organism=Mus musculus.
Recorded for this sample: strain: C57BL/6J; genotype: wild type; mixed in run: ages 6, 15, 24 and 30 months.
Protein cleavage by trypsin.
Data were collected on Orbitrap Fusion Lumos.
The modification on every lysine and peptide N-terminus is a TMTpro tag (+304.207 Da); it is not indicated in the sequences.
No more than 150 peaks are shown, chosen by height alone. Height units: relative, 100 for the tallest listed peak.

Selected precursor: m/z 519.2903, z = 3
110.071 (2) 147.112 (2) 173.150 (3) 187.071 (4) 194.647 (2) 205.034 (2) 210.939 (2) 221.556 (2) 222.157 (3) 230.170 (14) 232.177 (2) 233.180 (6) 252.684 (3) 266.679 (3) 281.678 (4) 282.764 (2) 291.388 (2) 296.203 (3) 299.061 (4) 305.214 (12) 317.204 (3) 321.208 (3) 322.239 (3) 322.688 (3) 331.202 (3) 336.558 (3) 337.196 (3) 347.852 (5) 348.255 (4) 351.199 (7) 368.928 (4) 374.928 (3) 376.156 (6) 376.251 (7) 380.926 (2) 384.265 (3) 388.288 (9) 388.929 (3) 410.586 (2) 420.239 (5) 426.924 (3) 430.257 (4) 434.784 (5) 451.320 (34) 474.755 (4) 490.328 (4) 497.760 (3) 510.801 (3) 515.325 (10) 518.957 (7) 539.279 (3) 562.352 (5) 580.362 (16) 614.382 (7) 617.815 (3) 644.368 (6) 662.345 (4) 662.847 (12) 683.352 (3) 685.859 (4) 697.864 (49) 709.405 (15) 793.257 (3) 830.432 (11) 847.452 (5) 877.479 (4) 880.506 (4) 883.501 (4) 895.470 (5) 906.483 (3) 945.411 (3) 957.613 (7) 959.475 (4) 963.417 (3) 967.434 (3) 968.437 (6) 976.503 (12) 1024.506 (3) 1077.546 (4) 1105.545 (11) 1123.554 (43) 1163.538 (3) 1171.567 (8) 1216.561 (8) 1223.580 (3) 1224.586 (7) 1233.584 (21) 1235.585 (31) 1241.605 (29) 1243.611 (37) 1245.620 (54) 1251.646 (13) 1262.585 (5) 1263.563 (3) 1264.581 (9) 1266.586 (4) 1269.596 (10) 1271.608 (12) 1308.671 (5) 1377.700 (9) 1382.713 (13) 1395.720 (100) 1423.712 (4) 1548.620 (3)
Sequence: AREGEEEK (confidence 98%)
Precursor error: -0.5 ppm
Cleavages seen: 6 of 7
Species: Mus musculus
Stretches of unproven order: G4-E5
Peak identities: 266.679 = b2++; 281.678 = y2-H2O++; 305.214 = whole tag; 322.688 = b3-NH3++; 331.202 = b3++; 348.255 = a1; 351.199 = b4-NH3++; 376.251 = b1; 451.320 = y1; 515.325 = b2-NH3; 562.352 = y2-H2O; 580.362 = y2; 644.368 = b3-NH3; 709.405 = y3; 830.432 = b5-NH3; 847.452 = b5; 895.470 = y5; 959.475 = b6-NH3; 976.503 = b6; 1024.506 = y6; 1077.546 = a7; 1105.545 = b7